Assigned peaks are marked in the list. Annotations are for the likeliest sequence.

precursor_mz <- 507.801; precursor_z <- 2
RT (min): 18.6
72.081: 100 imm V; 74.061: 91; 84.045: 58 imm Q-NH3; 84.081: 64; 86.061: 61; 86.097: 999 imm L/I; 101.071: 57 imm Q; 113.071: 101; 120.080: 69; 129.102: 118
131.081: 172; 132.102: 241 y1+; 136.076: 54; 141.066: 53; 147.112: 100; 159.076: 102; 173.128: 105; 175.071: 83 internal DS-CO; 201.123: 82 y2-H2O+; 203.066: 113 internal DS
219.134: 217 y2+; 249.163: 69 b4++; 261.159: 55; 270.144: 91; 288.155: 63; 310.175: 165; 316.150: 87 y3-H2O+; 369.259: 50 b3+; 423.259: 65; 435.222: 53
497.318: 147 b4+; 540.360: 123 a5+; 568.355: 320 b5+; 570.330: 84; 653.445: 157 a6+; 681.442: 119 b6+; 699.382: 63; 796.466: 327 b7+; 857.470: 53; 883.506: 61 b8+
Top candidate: RVLQAIDSI
How sure: very strong
Molecular formula: C44H79N13O14 | Backbone bonds with an ion: 6 of 8 | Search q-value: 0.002 | Precursor neutral mass: 1013.587 Da

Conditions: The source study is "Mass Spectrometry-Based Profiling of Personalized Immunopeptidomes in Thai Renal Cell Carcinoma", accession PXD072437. Sample source (organism): Homo sapiens. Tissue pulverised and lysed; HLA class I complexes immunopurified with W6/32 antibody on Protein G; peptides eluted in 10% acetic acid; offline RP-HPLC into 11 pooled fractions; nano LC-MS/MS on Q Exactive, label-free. Experimental condition: material: kidney tumour tissue; clinical group: renal cell carcinoma; extract: HLA class I immunopeptides (W6/32 immunoprecipitation); fraction: 4. Prep note: protease digestion skipped. Mass spectrometer used: Q Exactive HF.